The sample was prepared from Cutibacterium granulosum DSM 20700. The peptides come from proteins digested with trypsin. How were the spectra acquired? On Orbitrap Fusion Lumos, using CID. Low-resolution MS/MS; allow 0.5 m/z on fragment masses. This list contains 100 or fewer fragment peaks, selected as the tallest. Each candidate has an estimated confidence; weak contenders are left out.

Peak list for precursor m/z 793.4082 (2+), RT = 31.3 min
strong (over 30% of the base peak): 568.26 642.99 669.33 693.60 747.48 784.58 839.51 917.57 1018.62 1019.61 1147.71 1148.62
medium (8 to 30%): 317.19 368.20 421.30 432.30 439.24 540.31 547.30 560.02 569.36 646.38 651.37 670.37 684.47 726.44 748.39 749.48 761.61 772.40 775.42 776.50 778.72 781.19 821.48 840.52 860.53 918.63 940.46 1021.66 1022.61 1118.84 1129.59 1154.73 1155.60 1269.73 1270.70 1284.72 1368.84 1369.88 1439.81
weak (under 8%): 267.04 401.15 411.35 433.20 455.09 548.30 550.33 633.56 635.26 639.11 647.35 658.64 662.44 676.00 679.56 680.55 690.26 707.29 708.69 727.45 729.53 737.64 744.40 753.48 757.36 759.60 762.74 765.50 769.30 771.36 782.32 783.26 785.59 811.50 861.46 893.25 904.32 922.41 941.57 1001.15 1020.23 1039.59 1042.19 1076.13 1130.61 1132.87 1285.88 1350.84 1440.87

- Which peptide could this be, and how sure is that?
  SLTHETGITVDDVAK
Confidence: 99%
Alternatives: none

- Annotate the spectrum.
  317.19  y3
411.35  a4
421.30  b4-H2O
432.30  y4
433.20  y4 isotope
439.24  b4
540.31  a5
547.30  y5
548.30  y5 isotope
550.33  b5-H2O
568.26  b5
569.36  b5 isotope
642.99  y12^2
646.38  y6
647.35  y6 isotope
651.37  b6-H2O
669.33  b6
670.37  b6 isotope
693.60  y13^2
726.44  b7
727.45  b7 isotope
729.53  y7-H2O
747.48  y7
748.39  y7 isotope
784.58  precursor-H2O^2
811.50  a8
821.48  b8-H2O
839.51  b8
840.52  b8 isotope
860.53  y8
861.46  y8 isotope
917.57  y9
918.63  y9 isotope
940.46  b9
941.57  b9 isotope
1018.62  y10
1019.61  y10 isotope
1021.66  b10-H2O
1039.59  b10
1147.71  y11
1154.73  b11
1155.60  b11 isotope
1269.73  b12
1270.70  b12 isotope
1284.72  y12
1285.88  y12 isotope
1350.84  b13-H2O
1439.81  b14
1440.87  b14 isotope

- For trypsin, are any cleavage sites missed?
  None present.

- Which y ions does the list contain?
  y3, y4, y5, y6, y7, y8, y9, y10, y11, y12 and y13.